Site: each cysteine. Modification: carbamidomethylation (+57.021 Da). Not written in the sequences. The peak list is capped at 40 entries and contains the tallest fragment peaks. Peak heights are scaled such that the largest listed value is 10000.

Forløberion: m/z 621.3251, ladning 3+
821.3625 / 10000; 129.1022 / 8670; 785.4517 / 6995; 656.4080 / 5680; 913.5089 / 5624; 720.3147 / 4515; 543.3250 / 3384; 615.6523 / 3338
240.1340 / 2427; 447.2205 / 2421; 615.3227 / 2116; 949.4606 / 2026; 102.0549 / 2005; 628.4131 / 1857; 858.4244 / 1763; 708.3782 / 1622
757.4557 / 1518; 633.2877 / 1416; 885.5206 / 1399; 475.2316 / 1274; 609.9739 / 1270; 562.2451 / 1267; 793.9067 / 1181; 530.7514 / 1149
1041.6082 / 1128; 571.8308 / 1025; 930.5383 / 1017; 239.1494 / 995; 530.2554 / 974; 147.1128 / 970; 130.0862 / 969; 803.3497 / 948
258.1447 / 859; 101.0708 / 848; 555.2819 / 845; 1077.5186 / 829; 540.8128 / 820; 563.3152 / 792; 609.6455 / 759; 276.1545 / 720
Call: RVISSIEQKTSADGNEK
Probability correct: 0.99
Modified residues: none
Chemical formula: C76H132N24O30
From protein: 14-3-3 protein gamma (YWHAG, P61981)
Stretches of unproven order: R1-S5, G14-N15
Explained peaks:
821.3625 / 10000 y8; 129.1022 / 8670 y1-H2O; 785.4517 / 6995 b7; 656.4080 / 5680 b6; 913.5089 / 5624 b8; 720.3147 / 4515 y7; 543.3250 / 3384 b5; 615.6523 / 3338 parent-NH3^3
240.1340 / 2427 unassigned; 447.2205 / 2421 y4; 615.3227 / 2116 parent-H2O^3; 949.4606 / 2026 y9; 102.0549 / 2005 Imm-E; 628.4131 / 1857 a6; 858.4244 / 1763 b16^2; 708.3782 / 1622 b13^2
757.4557 / 1518 a7; 633.2877 / 1416 y6; 885.5206 / 1399 a8; 475.2316 / 1274 y9^2; 609.9739 / 1270 unassigned; 562.2451 / 1267 y5; 793.9067 / 1181 b15^2; 530.7514 / 1149 y10-NH3^2
1041.6082 / 1128 b9; 571.8308 / 1025 b10^2; 930.5383 / 1017 unassigned; 239.1494 / 995 b2-NH3; 530.2554 / 974 y10-H2O^2; 147.1128 / 970 y1; 130.0862 / 969 y1-NH3; 803.3497 / 948 y8-H2O
258.1447 / 859 y2-H2O; 101.0708 / 848 Imm-Q; 555.2819 / 845 unassigned; 1077.5186 / 829 y10; 540.8128 / 820 unassigned; 563.3152 / 792 b10-NH3^2; 609.6455 / 759 unassigned; 276.1545 / 720 y2

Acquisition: Source species: Homo sapiens. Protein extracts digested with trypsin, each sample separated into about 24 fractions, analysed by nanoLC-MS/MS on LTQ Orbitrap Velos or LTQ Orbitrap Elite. Fragmentation | HCD.